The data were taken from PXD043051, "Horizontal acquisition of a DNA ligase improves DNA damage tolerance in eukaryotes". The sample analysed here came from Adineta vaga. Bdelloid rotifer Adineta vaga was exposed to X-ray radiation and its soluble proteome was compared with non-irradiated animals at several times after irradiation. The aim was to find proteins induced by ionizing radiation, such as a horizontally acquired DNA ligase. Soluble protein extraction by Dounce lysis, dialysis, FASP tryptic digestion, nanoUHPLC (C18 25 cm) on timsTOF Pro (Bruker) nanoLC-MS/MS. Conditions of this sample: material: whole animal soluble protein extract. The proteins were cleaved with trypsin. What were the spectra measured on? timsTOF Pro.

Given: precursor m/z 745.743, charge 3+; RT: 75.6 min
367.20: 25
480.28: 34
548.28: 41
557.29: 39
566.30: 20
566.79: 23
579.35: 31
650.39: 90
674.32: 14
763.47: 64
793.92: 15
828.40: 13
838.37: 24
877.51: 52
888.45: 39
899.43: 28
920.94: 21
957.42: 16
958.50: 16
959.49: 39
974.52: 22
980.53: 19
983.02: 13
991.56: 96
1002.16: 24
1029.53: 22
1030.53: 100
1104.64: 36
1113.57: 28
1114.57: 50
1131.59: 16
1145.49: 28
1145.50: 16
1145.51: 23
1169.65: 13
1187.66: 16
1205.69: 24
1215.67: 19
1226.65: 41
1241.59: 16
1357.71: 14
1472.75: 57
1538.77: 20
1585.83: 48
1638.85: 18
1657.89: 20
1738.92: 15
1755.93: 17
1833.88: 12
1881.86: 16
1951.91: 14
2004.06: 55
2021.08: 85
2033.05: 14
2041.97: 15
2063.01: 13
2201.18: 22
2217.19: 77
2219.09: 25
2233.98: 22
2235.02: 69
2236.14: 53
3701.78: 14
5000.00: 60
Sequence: TLGPDHPAVAATLNNLAVLYGK (prob. 99%)
Modifications: none
Elemental formula: C101H163N27O30
Calculated mass: 2234.2059 Da
Matched intensity: 55%
Cleavages seen: 12 of 21
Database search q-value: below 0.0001
Neutral mass: 2234.207 Da
Order not fixed by the main ion series: T1-L2, G3-V9, Y20-K22
Identified fragments:
367.20,y3+
480.28,y4+
557.29,b12-H2O++
566.30,b12++
566.79,b12++ M+1
579.35,y5+
650.39,y6+
763.47,y7+
877.51,y8+
888.45,b9+
959.49,b10+
974.52,y9-NH3+
991.56,y9+
1030.53,b11+
1104.64,y10+
1113.57,b12-H2O+
1131.59,b12+
1205.69,y11+
1226.65,b13-H2O+
1472.75,b15+
1585.83,b16+
1638.85,b17-H2O+
1738.92,b18-NH3+
1755.93,b18+
2004.06,y20-NH3+
2021.08,y20+